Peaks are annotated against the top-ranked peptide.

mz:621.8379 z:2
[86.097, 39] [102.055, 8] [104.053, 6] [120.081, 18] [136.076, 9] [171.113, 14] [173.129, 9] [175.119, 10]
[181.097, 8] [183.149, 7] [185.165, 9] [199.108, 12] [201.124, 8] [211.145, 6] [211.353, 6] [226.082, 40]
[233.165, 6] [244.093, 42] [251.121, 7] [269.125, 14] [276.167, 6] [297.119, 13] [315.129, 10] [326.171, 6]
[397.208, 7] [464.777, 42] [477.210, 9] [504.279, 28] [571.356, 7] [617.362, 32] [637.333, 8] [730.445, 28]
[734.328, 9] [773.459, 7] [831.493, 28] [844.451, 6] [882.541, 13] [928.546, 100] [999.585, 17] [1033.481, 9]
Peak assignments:
928.546 y8
244.093 b2
464.777 y8^2
226.082 b2-H2O
86.097 Imm-L/I
617.362 y5
831.493 y7
730.445 y6
504.279 y4
999.585 y9
171.113 PT-CO internal
297.119 b3-H2O
199.108 PT internal
315.129 b3
175.119 y1
102.055 a1
181.097 PT-H2O internal
276.167 y2
Match: ENAPTLLS(+27.99)LTR
Estimated probability: 85%
Next best: -
Modifications: formylation on S8; Monoisotopic mass: 1241.6616 Da; Error: -0.3 ppm; Share of listed intensity explained: 72%; Cleavages seen: 8 of 10; From protein: Transketolase (tktA, P73282); Neutral mass: 1241.661 Da; Stretches of unproven order: E1-N2, S8-L9

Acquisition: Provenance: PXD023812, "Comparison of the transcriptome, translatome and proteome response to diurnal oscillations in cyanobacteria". Material from Synechocystis sp. PCC 6803 substr. GT-I was analysed. The sample: strain: PCC 6803 substrain GT-I; material: cells; medium: BG-11; setting: turbidostat photobioreactor, artificial day-night light regime, 7% CO2. The enzyme used for digestion was trypsin. The spectra come from Q Exactive HF, and fragmentation was by HCD.